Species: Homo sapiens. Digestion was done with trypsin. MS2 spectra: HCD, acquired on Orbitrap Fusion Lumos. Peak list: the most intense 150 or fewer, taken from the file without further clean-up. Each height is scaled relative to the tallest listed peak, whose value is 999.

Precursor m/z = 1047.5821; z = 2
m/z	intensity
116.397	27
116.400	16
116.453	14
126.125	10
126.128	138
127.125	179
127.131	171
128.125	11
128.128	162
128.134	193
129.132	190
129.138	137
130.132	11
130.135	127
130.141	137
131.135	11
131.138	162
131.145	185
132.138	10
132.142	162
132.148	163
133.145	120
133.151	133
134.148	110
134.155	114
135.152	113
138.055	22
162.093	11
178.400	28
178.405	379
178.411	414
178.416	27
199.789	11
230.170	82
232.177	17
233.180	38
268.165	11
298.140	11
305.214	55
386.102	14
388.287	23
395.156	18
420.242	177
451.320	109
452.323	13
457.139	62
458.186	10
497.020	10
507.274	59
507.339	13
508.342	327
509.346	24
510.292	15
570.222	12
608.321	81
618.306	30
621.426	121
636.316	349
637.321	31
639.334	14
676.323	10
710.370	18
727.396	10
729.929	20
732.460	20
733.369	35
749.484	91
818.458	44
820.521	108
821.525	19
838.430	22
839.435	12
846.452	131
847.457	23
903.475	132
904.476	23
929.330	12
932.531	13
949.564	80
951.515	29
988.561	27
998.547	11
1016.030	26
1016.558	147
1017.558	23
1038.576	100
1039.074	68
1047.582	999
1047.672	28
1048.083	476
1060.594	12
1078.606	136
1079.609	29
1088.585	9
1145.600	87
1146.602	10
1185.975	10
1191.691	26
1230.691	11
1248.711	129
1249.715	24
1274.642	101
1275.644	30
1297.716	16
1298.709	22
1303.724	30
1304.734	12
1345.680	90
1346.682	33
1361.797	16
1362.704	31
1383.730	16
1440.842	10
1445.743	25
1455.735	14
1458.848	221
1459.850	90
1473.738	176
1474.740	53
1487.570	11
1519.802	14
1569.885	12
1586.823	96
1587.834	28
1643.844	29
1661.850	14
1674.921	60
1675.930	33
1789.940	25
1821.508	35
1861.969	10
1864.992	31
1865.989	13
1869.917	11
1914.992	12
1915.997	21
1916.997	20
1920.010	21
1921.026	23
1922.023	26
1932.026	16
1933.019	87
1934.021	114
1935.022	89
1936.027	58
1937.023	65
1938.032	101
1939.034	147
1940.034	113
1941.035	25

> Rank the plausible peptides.
1. [TMTpro]-DSEPLGIEEAQIGK[TMTpro] [0.99]

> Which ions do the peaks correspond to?
451.32 -> y1 | 508.34 -> y2 | 621.43 -> y3 | 749.48 -> y4 | 820.52 -> y5 | 949.56 -> y6 | 1078.61 -> y7 | 1191.69 -> y8 | 1248.71 -> y9 | 1361.80 -> y10 | 1458.85 -> y11 | 729.93 -> y11²⁺ | 1674.92 -> y13 | 420.24 -> b1 | 507.27 -> b2 | 636.32 -> b3 | 733.37 -> b4 | 846.45 -> b5 | 903.48 -> b6 | 1016.56 -> b7 | 1145.60 -> b8 | 1274.64 -> b9 | 1345.68 -> b10 | 1473.74 -> b11 | 1586.82 -> b12 | 1643.84 -> b13 | 732.46 -> y4-NH3 | 932.53 -> y6-NH3 | 1060.59 -> y7-H2O | 1230.69 -> y9-H2O | 1440.84 -> y11-H2O | 1569.89 -> y12-H2O | 618.31 -> b3-H2O | 998.55 -> b7-H2O | 1455.74 -> b11-H2O | 608.32 -> a3 | 818.46 -> a5 | 988.56 -> a7 | 1445.74 -> a11 | 1038.58 -> precursor-H2O²⁺ | 1047.58 -> precursor²⁺ | 268.17 -> internal-PLG | 458.19 -> internal-EEAQ | 510.29 -> internal-PLGIE | 639.33 -> internal-PLGIEE | 305.21 -> intact tag | 126.13 -> reporter | 126.13 -> reporter | 127.13 -> reporter | 127.13 -> reporter | 128.13 -> reporter | 128.13 -> reporter | 128.13 -> reporter | 129.13 -> reporter | 129.14 -> reporter | 130.13 -> reporter | 130.14 -> reporter | 130.14 -> reporter | 131.14 -> reporter | 131.14 -> reporter | 131.15 -> reporter | 132.14 -> reporter | 132.14 -> reporter | 132.15 -> reporter | 133.15 -> reporter | 133.15 -> reporter | 134.15 -> reporter | 134.16 -> reporter | 135.15 -> reporter | 452.32 -> y1 iso1 | 509.35 -> y2 iso1 | 637.32 -> b3 iso1 | 821.53 -> y5 iso1 | 847.46 -> b5 iso1 | 904.48 -> b6 iso1 | 1017.56 -> b7 iso1 | 1039.07 -> precursor-H2O²⁺ iso1 | 1048.08 -> precursor²⁺ iso1 | 1079.61 -> y7 iso1 | 1146.60 -> b8 iso1 | 1249.72 -> y9 iso1 | 1275.64 -> b9 iso1 | 1346.68 -> b10 iso1 | 1459.85 -> y11 iso1 | 1474.74 -> b11 iso1 | 1587.83 -> b12 iso1 | 1675.93 -> y13 iso1